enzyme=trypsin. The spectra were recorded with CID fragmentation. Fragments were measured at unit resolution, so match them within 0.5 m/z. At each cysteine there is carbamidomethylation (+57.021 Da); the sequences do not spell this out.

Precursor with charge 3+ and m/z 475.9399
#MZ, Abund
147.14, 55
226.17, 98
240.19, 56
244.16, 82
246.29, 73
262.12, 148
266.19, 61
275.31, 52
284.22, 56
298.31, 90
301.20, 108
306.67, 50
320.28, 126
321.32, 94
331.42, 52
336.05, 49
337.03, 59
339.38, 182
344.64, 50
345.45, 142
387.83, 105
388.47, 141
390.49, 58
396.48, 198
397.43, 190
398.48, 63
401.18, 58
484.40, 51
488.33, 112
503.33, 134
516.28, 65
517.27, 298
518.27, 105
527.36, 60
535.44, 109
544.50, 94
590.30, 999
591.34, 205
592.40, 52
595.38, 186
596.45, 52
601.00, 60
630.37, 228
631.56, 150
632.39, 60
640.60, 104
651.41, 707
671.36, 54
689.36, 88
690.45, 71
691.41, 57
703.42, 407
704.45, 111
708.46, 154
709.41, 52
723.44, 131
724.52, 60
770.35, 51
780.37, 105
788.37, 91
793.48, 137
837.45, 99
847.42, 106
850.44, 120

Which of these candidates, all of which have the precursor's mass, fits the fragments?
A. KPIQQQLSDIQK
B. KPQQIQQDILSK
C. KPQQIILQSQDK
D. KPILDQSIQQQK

It is A, KPIQQQLSDIQK. How many b and y ions match? 14 for A, 9 for B, 9 for C and 9 for D.

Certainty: 0.99
Marked peaks: y5 590.30, y6 703.42, y5 M+1 591.34, b5 595.38, b3 339.38, y4 503.33, b6 723.44, y6 M+1 704.45, y9-H2O²⁺ 535.44, b11²⁺ or y11-H2O²⁺ 640.60, b2 226.17, y9²⁺ 544.50, b5²⁺ 298.31, b6 M+1 724.52, y10²⁺ 601.00, y1 147.14, b5 M+1 596.45, y2 275.31